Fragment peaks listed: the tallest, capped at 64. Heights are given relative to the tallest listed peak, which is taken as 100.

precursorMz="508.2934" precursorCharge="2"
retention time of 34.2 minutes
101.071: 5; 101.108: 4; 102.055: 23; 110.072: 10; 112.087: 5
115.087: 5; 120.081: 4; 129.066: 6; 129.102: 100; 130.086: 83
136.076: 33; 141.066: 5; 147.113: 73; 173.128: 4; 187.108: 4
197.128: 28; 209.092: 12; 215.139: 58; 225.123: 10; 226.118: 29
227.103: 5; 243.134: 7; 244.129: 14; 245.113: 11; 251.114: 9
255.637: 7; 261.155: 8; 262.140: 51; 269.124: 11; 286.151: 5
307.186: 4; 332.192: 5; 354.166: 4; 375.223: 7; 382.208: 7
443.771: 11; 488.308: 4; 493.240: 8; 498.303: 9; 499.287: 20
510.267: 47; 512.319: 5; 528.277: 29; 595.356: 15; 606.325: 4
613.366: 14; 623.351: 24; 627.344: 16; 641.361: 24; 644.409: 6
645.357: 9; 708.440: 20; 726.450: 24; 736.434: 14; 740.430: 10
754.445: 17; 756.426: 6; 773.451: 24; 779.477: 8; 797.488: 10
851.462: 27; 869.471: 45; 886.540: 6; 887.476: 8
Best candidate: ELERLIDK [50%]; alternatively ELERILDK [50%]
The sequence fits with Ile and with Leu.
Neutral mass: 1014.572 Da
Assignments (top candidate):
147.113	y1 +K
262.140	y2 +D
375.223	y3 +I
488.308	y4 +L
644.409	y5 +R
773.451	y6 +E
886.540	y7 +L
443.771	y7²⁺
243.134	b2 +EL
528.277	b4 +ER
641.361	b5 +L
754.445	b6 +I
869.471	b7 +D
129.102	y1-H2O
130.086	y1-NH3
244.129	y2-H2O
245.113	y2-NH3
756.426	y6-NH3
225.123	b2-H2O
354.166	b3-H2O
510.267	b4-H2O
255.637	b4-H2O²⁺
623.351	b5-H2O
736.434	b6-H2O
851.462	b7-H2O
102.055	a1
215.139	a2
613.366	a5
726.450	a6
499.287	parent-H2O²⁺
286.151	internal ER
498.303	internal RLID
512.319	internal LERL
101.108	Imm-K
112.087	Imm-R-NH3

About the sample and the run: The sample under study is from Mus musculus. Experimental condition: fraction: SAX fraction pH 11. Proteins were digested with trypsin. Precursors were fragmented using HCD.